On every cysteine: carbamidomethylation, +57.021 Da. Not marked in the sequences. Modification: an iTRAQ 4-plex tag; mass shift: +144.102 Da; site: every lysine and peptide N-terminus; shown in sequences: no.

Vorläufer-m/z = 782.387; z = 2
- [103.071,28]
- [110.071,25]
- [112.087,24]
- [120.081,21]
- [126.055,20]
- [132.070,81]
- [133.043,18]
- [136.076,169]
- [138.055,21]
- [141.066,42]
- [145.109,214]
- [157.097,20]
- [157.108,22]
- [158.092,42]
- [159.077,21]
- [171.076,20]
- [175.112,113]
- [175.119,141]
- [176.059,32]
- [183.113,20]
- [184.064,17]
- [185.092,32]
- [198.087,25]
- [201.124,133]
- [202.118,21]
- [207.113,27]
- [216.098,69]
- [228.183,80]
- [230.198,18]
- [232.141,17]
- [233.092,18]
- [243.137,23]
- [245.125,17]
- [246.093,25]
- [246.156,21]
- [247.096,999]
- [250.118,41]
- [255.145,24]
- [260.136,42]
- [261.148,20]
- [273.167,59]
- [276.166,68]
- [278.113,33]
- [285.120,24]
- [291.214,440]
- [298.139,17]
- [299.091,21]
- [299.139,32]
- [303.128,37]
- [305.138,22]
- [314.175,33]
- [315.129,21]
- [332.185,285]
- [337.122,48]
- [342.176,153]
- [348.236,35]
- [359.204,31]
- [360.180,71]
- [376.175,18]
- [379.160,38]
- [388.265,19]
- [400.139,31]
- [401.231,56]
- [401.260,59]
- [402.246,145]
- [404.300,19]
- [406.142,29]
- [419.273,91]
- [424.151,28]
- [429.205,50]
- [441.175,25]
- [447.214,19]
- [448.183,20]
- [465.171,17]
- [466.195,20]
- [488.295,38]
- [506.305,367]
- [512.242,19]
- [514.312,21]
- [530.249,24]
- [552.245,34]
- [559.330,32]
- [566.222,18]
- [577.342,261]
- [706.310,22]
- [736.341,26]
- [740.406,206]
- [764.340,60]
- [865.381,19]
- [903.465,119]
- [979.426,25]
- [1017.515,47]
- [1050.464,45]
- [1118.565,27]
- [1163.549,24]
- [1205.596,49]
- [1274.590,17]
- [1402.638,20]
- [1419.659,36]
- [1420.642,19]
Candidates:
- QQIANELNSSCR, probability 0.90
Modifications: only the fixed ones | Molecular formula: C59[13C]3H106N21[15N]O23S | Theoretical neutral mass: 1562.7593 Da | Intensity explained: 12% | Cleavages seen: 7 of 11 | Taxon: Mus musculus | Measured neutral mass: 1562.759 Da
Ions assigned: y1 (175.12), y6 (736.34), y7 (865.38), y8 (979.43), y9 (1050.46), y10 (1163.55), b1 (273.17), b2 (401.23), b3 (514.31), y1-H2O (157.11), y1-NH3 (158.09), y11-NH3 (1274.59), imm R-NH3 (112.09), imm C(cam) (133.04), tag ion (145.11)

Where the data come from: Source species: Mus musculus. Sample conditions: material: sperm; itraq mix: Cmtm4 knockout and wild type. Protease for the digest: trypsin. For these measurements the instrument was Q Exactive.